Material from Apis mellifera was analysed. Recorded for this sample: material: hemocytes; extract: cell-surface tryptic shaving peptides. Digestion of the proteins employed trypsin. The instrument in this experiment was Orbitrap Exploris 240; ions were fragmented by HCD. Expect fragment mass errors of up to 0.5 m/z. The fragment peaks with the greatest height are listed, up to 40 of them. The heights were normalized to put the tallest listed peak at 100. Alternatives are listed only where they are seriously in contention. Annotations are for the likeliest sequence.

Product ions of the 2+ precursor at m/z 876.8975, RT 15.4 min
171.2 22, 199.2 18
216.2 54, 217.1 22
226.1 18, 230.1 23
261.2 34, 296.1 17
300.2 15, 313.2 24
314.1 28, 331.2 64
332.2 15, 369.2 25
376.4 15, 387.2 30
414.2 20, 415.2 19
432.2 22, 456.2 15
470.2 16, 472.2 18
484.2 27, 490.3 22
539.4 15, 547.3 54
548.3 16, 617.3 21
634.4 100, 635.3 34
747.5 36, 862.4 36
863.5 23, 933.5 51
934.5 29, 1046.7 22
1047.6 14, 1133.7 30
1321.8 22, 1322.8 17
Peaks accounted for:
ion	m/z
y2	261.2
y3	376.4
y4	490.3
y5	547.3
y6	634.4
y7	747.5
y8	862.4
y9	933.5
y10	1046.7
y11	1133.7
y13	1321.8
b2	216.2
b3	331.2
b4	432.2
y4-H2O	472.2
y6-NH3	617.3
b2-NH3	199.2
b3-H2O	313.2
b3-NH3	314.1
b4-H2O	414.2
y5 isotope	548.3
y6 isotope	635.3
y8 isotope	863.5
y9 isotope	934.5
y10 isotope	1047.6
y13 isotope	1322.8
Peptide call: TNDTSTSLADISGNDNK, very strong
Mass error: -0.3 ppm; Matched intensity: 75%; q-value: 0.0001; Taxon: Apis mellifera; Observed mass: 1751.780 Da